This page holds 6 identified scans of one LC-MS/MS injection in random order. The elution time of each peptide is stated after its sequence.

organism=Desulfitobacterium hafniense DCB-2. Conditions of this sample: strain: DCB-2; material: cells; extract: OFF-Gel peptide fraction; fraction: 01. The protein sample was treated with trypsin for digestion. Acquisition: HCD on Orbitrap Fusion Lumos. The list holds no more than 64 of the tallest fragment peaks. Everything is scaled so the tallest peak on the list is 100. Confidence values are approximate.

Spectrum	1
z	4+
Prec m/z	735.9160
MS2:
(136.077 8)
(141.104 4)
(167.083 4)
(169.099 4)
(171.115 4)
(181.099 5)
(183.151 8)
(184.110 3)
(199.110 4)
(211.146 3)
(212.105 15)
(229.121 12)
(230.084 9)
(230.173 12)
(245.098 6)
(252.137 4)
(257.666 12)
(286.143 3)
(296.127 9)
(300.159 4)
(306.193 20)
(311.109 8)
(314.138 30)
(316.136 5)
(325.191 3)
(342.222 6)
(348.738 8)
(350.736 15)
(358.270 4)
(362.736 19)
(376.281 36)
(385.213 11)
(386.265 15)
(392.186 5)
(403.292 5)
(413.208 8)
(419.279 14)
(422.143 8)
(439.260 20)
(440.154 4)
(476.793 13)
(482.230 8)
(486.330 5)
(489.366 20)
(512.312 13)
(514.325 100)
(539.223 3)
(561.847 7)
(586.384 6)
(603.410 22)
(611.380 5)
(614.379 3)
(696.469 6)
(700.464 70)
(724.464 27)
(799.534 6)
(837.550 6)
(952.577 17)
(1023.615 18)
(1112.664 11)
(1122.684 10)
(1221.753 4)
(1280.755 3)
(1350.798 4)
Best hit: [TMT6plex]-GVQPLLDAVVEYM[Oxidation]PAPTDVPNIK[TMT6plex]
How sure: 99%
Peak assignments: imm(Y) 136.077 | internal-PA-CO 141.104 | internal-PA 169.099 | internal-AV 171.115 | internal-PT-H2O 181.099 | internal-PL-CO 183.151 | internal-PN-CO 184.110 | internal-PT 199.110 | internal-PL 211.146 | internal-PN 212.105 | internal-LD 229.121 | intact tag 230.173 | internal-M[Oxidation]P 245.098 | internal-DAV 286.143 | internal-PTD-H2O 296.127 | internal-LDA 300.159 | internal-YM[Oxidation] 311.109 | internal-PTD 314.138 | internal-M[Oxidation]PA 316.136 | internal-VQP 325.191 | y4-NH3++ 342.222 | y4++ 350.736 | a2 358.270 | y1 376.281 | internal-DAVV 385.213 | b2 386.265 | internal-VEY 392.186 | internal-PTDV 413.208 | internal-EYM[Oxidation]-H2O 422.143 | internal-PLLD 439.260 | internal-EYM[Oxidation] 440.154 | internal-PAPTD 482.230 | a3 486.330 | y2 489.366 | b3 514.325 | internal-VEYM[Oxidation] 539.223 | y3-NH3 586.384 | y3 603.410 | b4 611.380 | a5 696.469 | y4 700.464 | b5 724.464 | y5 799.534 | b6 837.550 | b7 952.577 | b8 1023.615 | y8 1112.664 | b9 1122.684 | b10 1221.753 | y10 1280.755 | b11 1350.798
tR = 119.4 min

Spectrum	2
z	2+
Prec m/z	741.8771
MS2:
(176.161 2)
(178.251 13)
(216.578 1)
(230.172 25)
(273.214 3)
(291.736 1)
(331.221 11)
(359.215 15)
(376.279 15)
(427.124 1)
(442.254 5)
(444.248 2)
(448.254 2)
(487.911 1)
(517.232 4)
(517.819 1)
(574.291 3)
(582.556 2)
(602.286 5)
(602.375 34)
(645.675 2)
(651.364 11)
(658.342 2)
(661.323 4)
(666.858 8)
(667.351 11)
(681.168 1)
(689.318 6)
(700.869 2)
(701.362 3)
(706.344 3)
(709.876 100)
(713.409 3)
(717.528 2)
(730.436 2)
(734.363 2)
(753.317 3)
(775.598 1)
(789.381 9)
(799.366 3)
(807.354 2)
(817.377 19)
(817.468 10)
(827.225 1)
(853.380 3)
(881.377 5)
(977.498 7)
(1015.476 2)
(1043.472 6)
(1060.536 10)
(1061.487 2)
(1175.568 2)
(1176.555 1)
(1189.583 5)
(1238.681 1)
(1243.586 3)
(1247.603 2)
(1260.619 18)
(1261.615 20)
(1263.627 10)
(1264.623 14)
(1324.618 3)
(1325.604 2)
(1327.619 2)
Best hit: [TMT6plex]-EM[Oxidation]C[Carbamidomethyl]SQPEK[TMT6plex]
How sure: 99%
Peak assignments: intact tag 230.172 | a1 331.221 | b1 359.215 | y1 376.279 | b2-CH4SO 442.254 | b3-CH4SO 602.286 | y3 602.375 | b4-CH4SO 689.318 | p-CH4SO++ 709.876 | y4-NH3 713.409 | y4 730.436 | b4 753.317 | b5-CH4SO 817.377 | y5 817.468 | a5 853.380 | b5 881.377 | y6 977.498 | b7-CH4SO 1043.472 | y7-CH4SO 1060.536
tR = 49.3 min

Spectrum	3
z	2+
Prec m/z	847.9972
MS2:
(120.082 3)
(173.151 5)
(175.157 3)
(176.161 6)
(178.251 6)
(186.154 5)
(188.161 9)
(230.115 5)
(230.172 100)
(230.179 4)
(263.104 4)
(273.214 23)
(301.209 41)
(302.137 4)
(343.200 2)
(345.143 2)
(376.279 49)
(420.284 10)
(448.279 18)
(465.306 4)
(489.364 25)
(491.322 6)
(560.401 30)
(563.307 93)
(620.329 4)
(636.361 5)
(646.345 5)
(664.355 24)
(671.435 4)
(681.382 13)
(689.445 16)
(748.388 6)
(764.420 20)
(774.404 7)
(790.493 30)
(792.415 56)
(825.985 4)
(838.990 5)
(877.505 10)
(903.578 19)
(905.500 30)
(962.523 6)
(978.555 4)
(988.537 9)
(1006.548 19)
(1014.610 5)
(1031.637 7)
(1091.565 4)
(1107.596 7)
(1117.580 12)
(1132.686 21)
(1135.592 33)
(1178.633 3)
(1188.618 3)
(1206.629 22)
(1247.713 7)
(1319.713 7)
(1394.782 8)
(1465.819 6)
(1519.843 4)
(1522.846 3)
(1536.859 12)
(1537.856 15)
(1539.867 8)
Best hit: [TMT6plex]-AFDTQLTEALK[TMT6plex]
How sure: 99%
Peak assignments: imm(F) 120.082 | internal-TQ 230.115 | intact tag 230.172 | internal-FD 263.104 | a1 273.214 | b1 301.209 | internal-TEA 302.137 | internal-TQL 343.200 | internal-DTQ 345.143 | y1 376.279 | a2 420.284 | b2 448.279 | y2 489.364 | y3 560.401 | b3 563.307 | a4 636.361 | b4-H2O 646.345 | b4 664.355 | y4-H2O 671.435 | y4 689.445 | a5 764.420 | b5-H2O 774.404 | y5 790.493 | b5 792.415 | p-H2O++ 838.990 | a6 877.505 | y6 903.578 | b6 905.500 | a7 978.555 | b7-H2O 988.537 | b7 1006.548 | y7-NH3 1014.610 | y7 1031.637 | a8 1107.596 | b8-H2O 1117.580 | y8 1132.686 | b8 1135.592 | a9 1178.633 | b9-H2O 1188.618 | b9 1206.629 | y9 1247.713 | b10 1319.713 | y10 1394.782
tR = 98.0 min

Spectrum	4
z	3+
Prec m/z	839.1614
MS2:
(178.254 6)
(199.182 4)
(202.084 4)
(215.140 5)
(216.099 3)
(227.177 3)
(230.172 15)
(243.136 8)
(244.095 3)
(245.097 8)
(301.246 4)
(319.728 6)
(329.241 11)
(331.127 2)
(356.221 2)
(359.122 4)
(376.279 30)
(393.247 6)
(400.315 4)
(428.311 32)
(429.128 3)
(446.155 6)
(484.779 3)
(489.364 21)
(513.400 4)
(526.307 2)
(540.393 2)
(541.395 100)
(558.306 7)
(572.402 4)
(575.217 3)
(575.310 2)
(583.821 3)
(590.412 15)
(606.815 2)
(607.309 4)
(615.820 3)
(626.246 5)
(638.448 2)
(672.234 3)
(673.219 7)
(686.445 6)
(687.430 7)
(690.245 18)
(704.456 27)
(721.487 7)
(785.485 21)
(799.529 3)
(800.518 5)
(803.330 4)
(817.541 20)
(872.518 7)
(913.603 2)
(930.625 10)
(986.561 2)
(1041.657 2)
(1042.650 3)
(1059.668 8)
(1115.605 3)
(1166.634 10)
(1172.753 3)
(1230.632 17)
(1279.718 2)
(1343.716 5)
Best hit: [TMT6plex]-VVLPM[Oxidation]SNEDLLEIINTLK[TMT6plex]
How sure: 99%
Peak assignments: internal-LL-CO 199.182 | internal-SN 202.084 | internal-TL 215.140 | internal-NT 216.099 | internal-LL 227.177 | intact tag 230.172 | internal-LE 243.136 | internal-NE 244.095 | internal-PM[Oxidation] 245.097 | a1 301.246 | b1 329.241 | internal-SNE 331.127 | internal-LLE 356.221 | internal-NED 359.122 | y1 376.279 | a2 400.315 | b2 428.311 | internal-SNED 446.155 | y2 489.364 | a3 513.400 | b3 541.395 | y3-H2O 572.402 | internal-PM[Oxidation]SNE 575.217 | y3 590.412 | b4 638.448 | y4-H2O 686.445 | y4-NH3 687.430 | internal-PM[Oxidation]SNED 690.245 | y4 704.456 | b5-CH4SO 721.487 | b5 785.485 | y5-H2O 799.529 | y5-NH3 800.518 | y5 817.541 | b6 872.518 | y6-NH3 913.603 | y6 930.625 | b7 986.561 | y7-H2O 1041.657 | y7-NH3 1042.650 | y7 1059.668 | b8 1115.605 | b9-CH4SO 1166.634 | y8 1172.753 | b9 1230.632 | b10-CH4SO 1279.718 | b10 1343.716
tR = 127.9 min

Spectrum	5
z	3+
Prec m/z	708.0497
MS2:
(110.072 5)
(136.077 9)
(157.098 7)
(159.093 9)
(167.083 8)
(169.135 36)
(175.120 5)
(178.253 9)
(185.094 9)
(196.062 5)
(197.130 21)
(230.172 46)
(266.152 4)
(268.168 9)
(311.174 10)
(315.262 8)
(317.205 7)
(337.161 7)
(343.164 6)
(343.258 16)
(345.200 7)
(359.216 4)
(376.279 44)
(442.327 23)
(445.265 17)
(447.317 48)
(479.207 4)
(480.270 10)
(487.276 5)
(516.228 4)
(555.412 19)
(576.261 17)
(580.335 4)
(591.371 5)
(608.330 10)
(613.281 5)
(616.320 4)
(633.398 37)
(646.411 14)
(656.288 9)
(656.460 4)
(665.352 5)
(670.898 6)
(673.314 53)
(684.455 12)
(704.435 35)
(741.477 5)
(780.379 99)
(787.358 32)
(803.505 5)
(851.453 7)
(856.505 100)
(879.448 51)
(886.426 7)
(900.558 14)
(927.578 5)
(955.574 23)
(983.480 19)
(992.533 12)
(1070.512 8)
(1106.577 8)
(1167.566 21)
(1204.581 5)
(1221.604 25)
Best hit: [TMT6plex]-IVLEGDVPSPVNPPSGC[Carbamidomethyl]R
How sure: 99%
Peak assignments: y1 175.120 | intact tag 230.172 | internal-PVN 311.174 | a1 315.262 | y6++ 337.161 | b1 343.258 | b2 442.327 | y4 479.207 | b3 555.412 | y5 576.261 | y6-NH3 656.288 | a4 656.460 | y6 673.314 | b4 684.455 | b5 741.477 | y7 787.358 | b6 856.505 | y8 886.426 | a7 927.578 | b7 955.574 | y9 983.480 | y10 1070.512 | y11 1167.566
tR = 94.0 min

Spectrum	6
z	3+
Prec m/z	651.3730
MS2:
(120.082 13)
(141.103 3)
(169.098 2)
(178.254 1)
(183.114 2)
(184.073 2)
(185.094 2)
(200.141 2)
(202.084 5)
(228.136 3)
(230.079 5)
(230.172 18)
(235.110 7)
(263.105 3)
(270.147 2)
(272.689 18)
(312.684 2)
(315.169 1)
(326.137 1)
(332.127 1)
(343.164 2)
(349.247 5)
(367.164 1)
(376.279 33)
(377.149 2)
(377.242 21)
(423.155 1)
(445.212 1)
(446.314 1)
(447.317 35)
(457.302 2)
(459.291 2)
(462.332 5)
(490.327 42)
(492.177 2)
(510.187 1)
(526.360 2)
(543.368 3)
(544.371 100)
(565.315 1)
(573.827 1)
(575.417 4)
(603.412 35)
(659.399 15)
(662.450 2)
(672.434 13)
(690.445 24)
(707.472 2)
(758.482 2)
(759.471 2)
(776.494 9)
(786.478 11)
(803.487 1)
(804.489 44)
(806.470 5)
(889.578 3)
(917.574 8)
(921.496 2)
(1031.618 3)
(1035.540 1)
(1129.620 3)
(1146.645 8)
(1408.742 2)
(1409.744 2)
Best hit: [TMT6plex]-FLLSNLNDFDPAK[TMT6plex]
How sure: 99%
Peak assignments: imm(F) 120.082 | internal-PA-CO 141.103 | internal-PA 169.098 | internal-SN-H2O 184.073 | internal-NL-CO 200.141 | internal-SN 202.084 | internal-NL 228.136 | internal-ND 230.079 | intact tag 230.172 | internal-DF-CO 235.110 | internal-DF 263.105 | y3++ 272.689 | internal-LSN 315.169 | internal-LND 343.164 | a1 349.247 | y1 376.279 | internal-NDF 377.149 | b1 377.242 | y2 447.317 | a2 462.332 | b2 490.327 | internal-NDFD 492.177 | y3-H2O 526.360 | y3 544.371 | a3 575.417 | b3 603.412 | y4 659.399 | a4 662.450 | b4-H2O 672.434 | b4 690.445 | a5 776.494 | b5-H2O 786.478 | b5 804.489 | y5 806.470 | a6 889.578 | b6 917.574 | y6 921.496 | b7 1031.618 | y7 1035.540 | b8-NH3 1129.620 | b8 1146.645 | b10 1408.742 | b10 isotope 1409.744
tR = 117.5 min